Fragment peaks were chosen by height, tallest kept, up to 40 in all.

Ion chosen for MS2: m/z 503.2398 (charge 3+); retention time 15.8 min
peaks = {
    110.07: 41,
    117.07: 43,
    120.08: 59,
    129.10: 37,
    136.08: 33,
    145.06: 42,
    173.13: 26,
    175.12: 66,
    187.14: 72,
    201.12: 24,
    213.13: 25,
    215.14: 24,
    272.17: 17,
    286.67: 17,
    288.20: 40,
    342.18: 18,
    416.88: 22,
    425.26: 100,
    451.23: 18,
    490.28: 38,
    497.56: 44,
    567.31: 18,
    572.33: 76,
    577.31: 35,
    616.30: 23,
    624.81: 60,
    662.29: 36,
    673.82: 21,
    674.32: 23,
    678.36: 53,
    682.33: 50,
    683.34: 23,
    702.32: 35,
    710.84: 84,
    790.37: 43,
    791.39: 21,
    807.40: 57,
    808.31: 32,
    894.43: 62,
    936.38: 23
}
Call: SGDDRYNQFHIR, 99%
PTMs: none | Chemical formula: C64H94N22O21 | Theoretical neutral mass: 1506.6964 Da | Precursor mass error: +0.8 ppm | Explained intensity: 60% | Organism: Homo sapiens | Measured neutral mass: 1506.698 Da | Stretches of unproven order: D4-Q8
Ion assignments:
175.12	y1
288.20	y2
425.26	y3
213.13	y3++
572.33	y4
286.67	y4++
624.81	y9++
416.88	y9+++
682.33	y10++
710.84	y11++
145.06	b2
936.38	b8
342.18	y5-NH3++
616.30	y9-NH3++
673.82	y10-NH3++
702.32	y11-NH3++
117.07	a2
497.56	precursor-NH3+++
110.07	imm(H)
120.08	imm(F)
136.08	imm(Y)
674.32	y10-NH3++ M+1

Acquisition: This sample is of Homo sapiens origin. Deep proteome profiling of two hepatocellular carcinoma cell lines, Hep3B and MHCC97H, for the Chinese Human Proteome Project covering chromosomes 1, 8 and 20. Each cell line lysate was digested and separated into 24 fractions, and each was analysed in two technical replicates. Experimental condition: run type: fraction series; strain: MHCC97H; material: cells; health: hepatocellular carcinoma; method: Q Exactive, data-dependent LC-MS/MS; fraction: fraction 24. Fragmentation by HCD.